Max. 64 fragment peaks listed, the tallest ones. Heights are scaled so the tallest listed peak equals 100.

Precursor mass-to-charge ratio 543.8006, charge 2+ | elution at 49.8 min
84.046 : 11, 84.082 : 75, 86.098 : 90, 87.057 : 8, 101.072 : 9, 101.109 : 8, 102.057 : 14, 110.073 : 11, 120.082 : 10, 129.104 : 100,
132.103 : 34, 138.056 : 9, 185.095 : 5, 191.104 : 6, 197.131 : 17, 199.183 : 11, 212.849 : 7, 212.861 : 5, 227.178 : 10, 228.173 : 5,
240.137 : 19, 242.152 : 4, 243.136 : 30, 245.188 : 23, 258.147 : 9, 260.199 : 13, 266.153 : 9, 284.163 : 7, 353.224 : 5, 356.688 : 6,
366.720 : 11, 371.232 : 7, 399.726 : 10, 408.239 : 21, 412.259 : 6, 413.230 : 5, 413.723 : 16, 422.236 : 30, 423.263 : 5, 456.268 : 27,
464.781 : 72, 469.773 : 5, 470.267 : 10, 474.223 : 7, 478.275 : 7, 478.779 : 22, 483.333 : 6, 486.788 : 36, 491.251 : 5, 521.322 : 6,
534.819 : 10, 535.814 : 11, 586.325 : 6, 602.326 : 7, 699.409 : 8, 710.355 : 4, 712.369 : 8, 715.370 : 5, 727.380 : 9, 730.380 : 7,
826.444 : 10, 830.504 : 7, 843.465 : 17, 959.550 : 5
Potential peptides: {"KEINQNVEI": 0.99}
Mass error: +13.8 ppm; Intensity explained: 37%; Bonds covered: 6 of 8; Protein: Protein bicaudal D homolog 2 (BICD2, Q8TD16); Location: 150-158; Protein's organism: Homo sapiens; Measured neutral mass: 1085.587 Da; Order taken from the database: K1-E2, Q5-N6
Peak labels:
84.046: imm. E-H2O
84.082: imm. K-NH3
86.098: imm. L/I
87.057: imm. N
101.072: imm. Q
101.109: a1
102.057: imm. E
132.103: y1
240.137: b2-H2O
243.136: b4++
258.147: b2
353.224: b3-H2O
371.232: b3
413.723: b7++
602.326: y5
710.355: b6-NH3
727.380: b6
826.444: b7

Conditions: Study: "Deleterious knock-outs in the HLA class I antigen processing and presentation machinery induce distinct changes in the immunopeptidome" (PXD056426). The sample is from Homo sapiens. Sample conditions: strain: HAP1; material: cultured cells; extract: HLA class I immunopeptides (W6/32 immunoprecipitation). Digestion enzyme: none used. Precursors were fragmented using HCD; instrument: Q Exactive HF.